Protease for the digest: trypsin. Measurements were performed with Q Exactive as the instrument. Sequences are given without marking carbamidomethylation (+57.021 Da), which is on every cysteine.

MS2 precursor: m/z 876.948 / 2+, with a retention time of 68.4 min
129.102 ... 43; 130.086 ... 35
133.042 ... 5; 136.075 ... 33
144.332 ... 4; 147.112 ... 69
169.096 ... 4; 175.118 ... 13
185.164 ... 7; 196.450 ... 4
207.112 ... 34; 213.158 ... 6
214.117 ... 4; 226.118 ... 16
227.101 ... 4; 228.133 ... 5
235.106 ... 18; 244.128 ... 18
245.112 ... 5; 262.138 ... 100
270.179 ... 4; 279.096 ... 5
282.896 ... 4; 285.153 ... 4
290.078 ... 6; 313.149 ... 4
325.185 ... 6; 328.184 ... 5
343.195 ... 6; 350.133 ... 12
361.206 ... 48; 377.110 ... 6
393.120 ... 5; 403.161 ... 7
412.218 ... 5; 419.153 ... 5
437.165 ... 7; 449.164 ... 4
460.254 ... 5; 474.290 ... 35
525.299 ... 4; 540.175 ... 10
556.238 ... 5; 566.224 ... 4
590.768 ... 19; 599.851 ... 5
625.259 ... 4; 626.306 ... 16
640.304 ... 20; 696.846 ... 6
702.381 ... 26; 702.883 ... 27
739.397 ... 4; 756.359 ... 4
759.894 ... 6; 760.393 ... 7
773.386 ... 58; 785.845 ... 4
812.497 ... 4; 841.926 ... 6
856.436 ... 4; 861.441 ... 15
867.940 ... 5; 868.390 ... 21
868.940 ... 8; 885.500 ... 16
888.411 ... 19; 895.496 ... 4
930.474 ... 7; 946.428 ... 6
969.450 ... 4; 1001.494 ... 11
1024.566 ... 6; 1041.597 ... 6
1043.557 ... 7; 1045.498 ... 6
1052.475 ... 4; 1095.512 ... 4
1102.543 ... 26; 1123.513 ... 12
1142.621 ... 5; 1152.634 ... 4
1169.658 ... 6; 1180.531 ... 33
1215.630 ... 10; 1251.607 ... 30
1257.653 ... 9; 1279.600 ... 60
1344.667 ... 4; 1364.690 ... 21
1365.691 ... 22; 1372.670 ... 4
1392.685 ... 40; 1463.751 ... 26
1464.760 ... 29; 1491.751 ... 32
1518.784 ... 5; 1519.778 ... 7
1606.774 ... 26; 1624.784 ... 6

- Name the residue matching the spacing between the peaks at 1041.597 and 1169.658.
  The gap is 128.061, which matches glutamine (Q), residue mass 128.059.

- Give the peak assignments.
  y(1) (147.112), y(2) (262.138), y(3) (361.206), y(4) (474.290), y(9) (885.500), y(10) (1041.597), y(11) (1169.658), y(13)++ (702.381), y(14) (1518.784), y(14)++ (759.894), b(2) (235.106), b(3) (350.133), b(4) (437.165), b(7) (868.390), b(9) (1052.475), b(10) (1123.513), b(11) (1180.531), b(11)++ (590.768), b(12) (1279.600), b(12)++ (640.304), b(13) (1392.685), b(13)++ (696.846), b(14) (1491.751), b(15) (1606.774), y(1)-H2O (129.102), y(1)-NH3 (130.086), y(2)-H2O (244.128), y(2)-NH3 (245.112), y(3)-H2O (343.195), y(10)-NH3 (1024.566), y(11)-NH3 (1152.634), b(4)-H2O (419.153), b(5)-H2O (566.224), a(2) (207.112), a(10) (1095.512), a(12) (1251.607), a(13) (1364.690), a(14) (1463.751), prec-H2O++ (867.940), VL-CO internal (185.164), VL internal (213.158), AGV internal (228.133), GVL internal (270.179), YD internal (279.096), PSAG internal (313.149), LVD internal (328.184), PSAGV internal (412.218), PSAGVL internal (525.299), imm. Y (136.075), y(13)++ isotope (702.883), y(14)++ isotope (760.393), a(13) isotope (1365.691), a(14) isotope (1464.760), y(14) isotope (1519.778)

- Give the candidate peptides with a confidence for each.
  AYDSFQRPSAGVLVDK
Estimated confidence: 99%
Other possibilities: -